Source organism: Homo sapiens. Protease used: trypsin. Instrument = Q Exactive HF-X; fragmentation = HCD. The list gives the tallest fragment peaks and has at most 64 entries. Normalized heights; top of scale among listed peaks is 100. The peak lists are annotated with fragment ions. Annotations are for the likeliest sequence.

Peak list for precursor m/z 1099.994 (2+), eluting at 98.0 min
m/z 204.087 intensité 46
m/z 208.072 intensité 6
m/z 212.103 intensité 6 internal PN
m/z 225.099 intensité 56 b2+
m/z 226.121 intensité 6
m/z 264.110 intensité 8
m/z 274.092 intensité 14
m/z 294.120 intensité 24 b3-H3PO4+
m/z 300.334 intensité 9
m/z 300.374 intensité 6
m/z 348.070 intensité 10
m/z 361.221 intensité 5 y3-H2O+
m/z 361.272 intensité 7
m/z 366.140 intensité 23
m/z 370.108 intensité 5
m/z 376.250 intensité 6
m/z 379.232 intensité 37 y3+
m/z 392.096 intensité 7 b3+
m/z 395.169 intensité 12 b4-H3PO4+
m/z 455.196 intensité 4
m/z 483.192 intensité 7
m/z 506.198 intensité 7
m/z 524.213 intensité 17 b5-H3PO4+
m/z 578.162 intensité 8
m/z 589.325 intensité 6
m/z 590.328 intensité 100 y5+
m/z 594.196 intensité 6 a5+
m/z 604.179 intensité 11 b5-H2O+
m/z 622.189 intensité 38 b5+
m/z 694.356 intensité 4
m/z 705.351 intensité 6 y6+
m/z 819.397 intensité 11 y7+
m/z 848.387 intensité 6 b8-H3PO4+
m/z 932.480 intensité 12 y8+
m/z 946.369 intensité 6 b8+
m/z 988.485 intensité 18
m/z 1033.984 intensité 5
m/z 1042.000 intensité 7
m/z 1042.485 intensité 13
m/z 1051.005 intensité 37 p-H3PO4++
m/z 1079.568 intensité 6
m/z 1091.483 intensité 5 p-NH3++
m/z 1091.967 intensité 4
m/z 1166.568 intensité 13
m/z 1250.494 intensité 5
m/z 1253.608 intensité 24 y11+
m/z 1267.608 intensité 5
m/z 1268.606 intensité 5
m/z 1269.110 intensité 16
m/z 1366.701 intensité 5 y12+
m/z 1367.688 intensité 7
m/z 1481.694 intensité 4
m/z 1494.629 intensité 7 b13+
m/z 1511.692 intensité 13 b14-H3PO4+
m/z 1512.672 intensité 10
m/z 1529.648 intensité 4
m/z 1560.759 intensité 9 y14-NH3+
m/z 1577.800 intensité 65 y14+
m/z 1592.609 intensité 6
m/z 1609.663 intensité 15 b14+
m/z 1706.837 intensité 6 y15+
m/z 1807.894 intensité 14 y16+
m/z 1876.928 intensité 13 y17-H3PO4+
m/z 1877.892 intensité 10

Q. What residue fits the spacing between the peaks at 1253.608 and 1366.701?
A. The gap is 113.093, which matches leucine or isoleucine (L/I), residue mass 113.084.

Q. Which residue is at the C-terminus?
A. K, that is, lysine.

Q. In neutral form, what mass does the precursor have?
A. Multiplying (m/z − 1.00728) by 2 gives a neutral mass of 2197.973 Da.

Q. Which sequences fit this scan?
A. SHS[Phospho]TEPNLSSFLNDPNPMK[Label:2H(4)] - 99%

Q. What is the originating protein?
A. LIM and calponin homology domains-containing protein 1 (LIMCH1, Q9UPQ0), residues 469 to 487.

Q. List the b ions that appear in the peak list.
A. b2, b3, b5, b8, b13 and b14.

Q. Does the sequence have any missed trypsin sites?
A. Zero missed sites.